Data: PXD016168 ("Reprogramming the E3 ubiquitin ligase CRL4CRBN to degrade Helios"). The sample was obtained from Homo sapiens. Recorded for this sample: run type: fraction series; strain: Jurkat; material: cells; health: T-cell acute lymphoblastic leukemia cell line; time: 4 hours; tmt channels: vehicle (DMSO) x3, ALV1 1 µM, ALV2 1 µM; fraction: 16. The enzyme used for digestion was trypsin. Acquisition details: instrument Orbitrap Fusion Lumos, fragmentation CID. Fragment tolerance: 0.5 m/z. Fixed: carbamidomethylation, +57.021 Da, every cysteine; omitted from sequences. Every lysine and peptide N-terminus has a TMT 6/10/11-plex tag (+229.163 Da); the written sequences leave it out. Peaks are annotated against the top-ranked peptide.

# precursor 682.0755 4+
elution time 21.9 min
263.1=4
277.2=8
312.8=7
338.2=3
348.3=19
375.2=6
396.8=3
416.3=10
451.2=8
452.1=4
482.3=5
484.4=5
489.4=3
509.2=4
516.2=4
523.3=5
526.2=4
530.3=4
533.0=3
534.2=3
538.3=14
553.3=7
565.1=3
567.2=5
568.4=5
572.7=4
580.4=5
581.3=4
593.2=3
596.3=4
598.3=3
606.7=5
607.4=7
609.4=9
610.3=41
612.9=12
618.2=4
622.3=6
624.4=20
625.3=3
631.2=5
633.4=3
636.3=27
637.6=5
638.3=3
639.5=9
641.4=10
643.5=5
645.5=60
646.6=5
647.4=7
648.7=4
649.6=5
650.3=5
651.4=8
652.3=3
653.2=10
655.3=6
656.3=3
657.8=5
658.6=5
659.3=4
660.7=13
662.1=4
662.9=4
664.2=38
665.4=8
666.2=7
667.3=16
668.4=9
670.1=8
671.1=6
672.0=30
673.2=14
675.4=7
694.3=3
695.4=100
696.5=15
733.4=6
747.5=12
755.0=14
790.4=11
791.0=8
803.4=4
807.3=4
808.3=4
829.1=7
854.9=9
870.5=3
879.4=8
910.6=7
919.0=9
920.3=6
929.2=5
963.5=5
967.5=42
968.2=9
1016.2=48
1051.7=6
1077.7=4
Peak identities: 695.4: b5; 645.5: y16^3; 1016.2: y17^2; 967.5: y16^2; 624.4: b4; 348.3: b5^2; 667.3: a5; 696.5: b5 13C; 755.0: y12^2; 538.3: y4; 612.9: y9^2 or y15^3; 790.4: y13^2; 416.3: b2; 609.4: b10^2; 854.9: y14^2; 919.0: y15^2; 553.3: b3; 675.4: y5; 375.2: y3; 963.5: y7; 803.4: y6; 625.3: b4 13C
Rank 1: ADHAAPPQEAGVQCTCQHYTVR (almost certain, 99%)
Mods: only the fixed ones
Calculated mass: 2724.2700 Da
Precursor error: +1.1 ppm
Bond coverage: 14 of 21
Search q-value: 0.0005
Species: Homo sapiens
Neutral mass: 2724.273 Da
Residues the ladder does not order: A1-D2, G11-T15, T20-R22